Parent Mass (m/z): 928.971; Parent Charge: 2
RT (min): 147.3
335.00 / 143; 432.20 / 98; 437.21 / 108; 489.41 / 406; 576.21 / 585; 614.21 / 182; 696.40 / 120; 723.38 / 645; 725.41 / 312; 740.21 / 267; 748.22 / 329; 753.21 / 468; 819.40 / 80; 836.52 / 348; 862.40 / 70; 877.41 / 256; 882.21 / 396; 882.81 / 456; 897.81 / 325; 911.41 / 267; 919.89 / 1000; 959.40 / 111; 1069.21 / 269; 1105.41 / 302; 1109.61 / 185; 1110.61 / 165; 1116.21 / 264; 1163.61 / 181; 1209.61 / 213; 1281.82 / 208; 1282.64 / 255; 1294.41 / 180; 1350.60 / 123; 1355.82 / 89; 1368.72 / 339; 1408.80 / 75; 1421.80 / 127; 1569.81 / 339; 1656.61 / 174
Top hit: AEDSVFVGDTLFSGSIGR (highly likely)
Backbone bonds with an ion: 8 of 17; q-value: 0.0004; Species: Desulfococcus multivorans; Observed mass: 1855.927 Da
Peaks accounted for: y4 = 432.20; y5 = 489.41; y6 = 576.21; y7 = 723.38; b7 = 748.22; y8-17 = 819.40; y8 = 836.52; precursor-18(2+) = 919.89; y11 = 1109.61; y11 isotope = 1110.61; b12 = 1281.82; b13-18 = 1350.60; y13 = 1355.82; b13 = 1368.72; b14-17 = 1408.80; y16 = 1656.61

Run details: Sample from Desulfococcus multivorans DSM 2059. Proteins were subjected to digestion with trypsin. Spectrometer: Bruker Daltonics amaZon series. Low-resolution MS/MS; allow 0.5 m/z on fragment masses.